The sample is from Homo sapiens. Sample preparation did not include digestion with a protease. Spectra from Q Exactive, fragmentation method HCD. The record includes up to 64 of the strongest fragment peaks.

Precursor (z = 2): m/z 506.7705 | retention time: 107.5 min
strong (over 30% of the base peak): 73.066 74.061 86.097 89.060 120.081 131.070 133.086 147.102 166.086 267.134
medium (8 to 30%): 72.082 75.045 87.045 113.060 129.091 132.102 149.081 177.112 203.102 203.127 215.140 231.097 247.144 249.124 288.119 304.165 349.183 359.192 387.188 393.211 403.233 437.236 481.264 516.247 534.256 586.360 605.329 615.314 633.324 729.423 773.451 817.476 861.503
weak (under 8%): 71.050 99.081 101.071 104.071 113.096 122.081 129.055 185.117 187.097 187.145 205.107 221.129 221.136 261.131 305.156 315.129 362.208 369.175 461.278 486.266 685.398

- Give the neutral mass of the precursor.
  The value is 1011.526 Da, the product of (m/z − 1.00728) and 2.

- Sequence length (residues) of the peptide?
  The peptide is 9 residues long.

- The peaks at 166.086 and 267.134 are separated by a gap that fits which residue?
  With a residue mass of 101.048, threonine (T) matches the gap of 101.048.

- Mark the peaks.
  y1 at 166.086, y2 at 267.134, b2 at 231.097, b3 at 288.119, b4 at 387.188, b5 at 534.256, b6 at 633.324, y2-H2O at 249.124, y3-H2O at 362.208, y4-H2O at 461.278, b4-H2O at 369.175, b5-H2O at 516.247, b6-H2O at 615.314, a1 at 74.061, a2 at 203.102, a4 at 359.192, a6 at 605.329, internal-IT-CO at 187.145, internal-IT at 215.140, internal-VF at 247.144, internal-GVF at 304.165, internal-GVFV at 403.233, V immonium at 72.082, L/I immonium at 86.097, F immonium at 120.081

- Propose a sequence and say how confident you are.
  1. TEGVFVITF: near certain

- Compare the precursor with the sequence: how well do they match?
  Calculated m/z 506.7711 implies an error of -1.2 ppm.

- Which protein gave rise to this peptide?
  DIS3-like exonuclease 1 (DIS3L, Q8TF46), residues 177 to 185.